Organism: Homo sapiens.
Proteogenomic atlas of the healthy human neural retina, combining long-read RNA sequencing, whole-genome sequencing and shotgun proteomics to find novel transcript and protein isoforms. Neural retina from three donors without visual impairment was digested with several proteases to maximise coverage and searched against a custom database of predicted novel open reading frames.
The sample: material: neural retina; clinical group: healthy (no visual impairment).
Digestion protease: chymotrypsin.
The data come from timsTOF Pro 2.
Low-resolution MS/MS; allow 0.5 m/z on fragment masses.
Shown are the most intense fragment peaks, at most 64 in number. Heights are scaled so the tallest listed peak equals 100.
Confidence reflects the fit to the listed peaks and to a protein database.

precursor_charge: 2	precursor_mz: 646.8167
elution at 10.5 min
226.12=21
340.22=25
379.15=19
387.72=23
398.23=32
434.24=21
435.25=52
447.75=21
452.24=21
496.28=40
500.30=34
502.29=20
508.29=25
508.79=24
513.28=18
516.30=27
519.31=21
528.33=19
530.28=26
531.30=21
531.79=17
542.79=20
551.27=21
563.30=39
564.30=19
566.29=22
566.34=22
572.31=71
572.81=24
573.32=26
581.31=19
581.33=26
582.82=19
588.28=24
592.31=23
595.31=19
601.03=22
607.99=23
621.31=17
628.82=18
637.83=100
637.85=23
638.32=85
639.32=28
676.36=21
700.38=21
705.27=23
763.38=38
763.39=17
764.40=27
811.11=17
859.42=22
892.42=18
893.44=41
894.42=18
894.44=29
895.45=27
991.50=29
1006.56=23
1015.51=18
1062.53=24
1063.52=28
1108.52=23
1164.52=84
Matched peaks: 434.24 -> y3 | 513.28 -> b5-NH3 | 530.28 -> b5 | 563.30 -> y4 | 564.30 -> y4 isotope | 572.31 -> b10^2 | 582.82 -> y10^2 | 637.83 -> prec-H2O^2 | 676.36 -> y5 | 763.38 -> y6 | 859.42 -> b8 | 892.42 -> y7 | 1006.56 -> y8 | 1015.51 -> b9 | 1164.52 -> y10
Suggested sequence: KGTNESLERQM, probability 0.99
Monoisotopic mass: 1291.6190 Da
Error: -0.2 ppm
Backbone bonds with an ion: 9 of 10
Protein match: Vimentin (VIM, P08670)
Protein positions: 334-344
Measured neutral mass: 1291.619 Da
Order not fixed by the main ion series: G2-T3